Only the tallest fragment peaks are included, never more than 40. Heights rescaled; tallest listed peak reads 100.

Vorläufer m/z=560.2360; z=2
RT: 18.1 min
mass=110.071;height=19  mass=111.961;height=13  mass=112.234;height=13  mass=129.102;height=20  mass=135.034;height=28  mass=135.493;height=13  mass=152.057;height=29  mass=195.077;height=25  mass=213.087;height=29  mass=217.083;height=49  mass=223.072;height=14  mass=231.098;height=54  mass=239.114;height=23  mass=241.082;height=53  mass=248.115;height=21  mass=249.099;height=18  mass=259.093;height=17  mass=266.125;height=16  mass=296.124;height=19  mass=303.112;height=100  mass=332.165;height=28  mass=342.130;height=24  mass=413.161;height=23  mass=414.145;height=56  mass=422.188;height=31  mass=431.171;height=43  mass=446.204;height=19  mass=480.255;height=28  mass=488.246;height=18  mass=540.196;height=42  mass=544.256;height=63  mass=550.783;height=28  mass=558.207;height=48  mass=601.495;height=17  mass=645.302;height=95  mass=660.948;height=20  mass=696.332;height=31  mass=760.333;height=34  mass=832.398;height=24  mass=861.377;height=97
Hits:
1. EETDTIQHM(+15.99): 99%
Monoisotopic mass: 1118.4550 Da
Error: +2.2 ppm
Backbone bonds with an ion: 6 of 8
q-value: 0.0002
From protein: Carnitine O-palmitoyltransferase 1, liver isoform (CPT1A, P50416)
Protein's organism: Homo sapiens
Observed mass: 1118.457 Da
Order taken from the database: H8-M9
Ion assignments: 110.071 [imm(H)], 217.083 [internal TD], 231.098 [a2], 239.114 [y2-CH4SO], 241.082 [b2-H2O], 259.093 [b2], 266.125 [internal QH], 303.112 [y2], 342.130 [b3-H2O], 413.161 [y3-H2O], 414.145 [y3-NH3], 422.188 [y7-H2O^2], 431.171 [y3], 480.255 [y4-CH4SO], 544.256 [y4], 558.207 [b5-H2O], 645.302 [y5], 696.332 [y6-CH4SO], 760.333 [y6], 861.377 [y7]

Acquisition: Taxonomy: Homo sapiens. Recorded for this sample: material: primary tumor tissue (sigmoid colon); clinical group: colon adenocarcinoma; extract: HLA class I peptides (W6/32 immunoprecipitation). A protease was not used on the sample before the peptides were measured. The instrument was Orbitrap Ascend.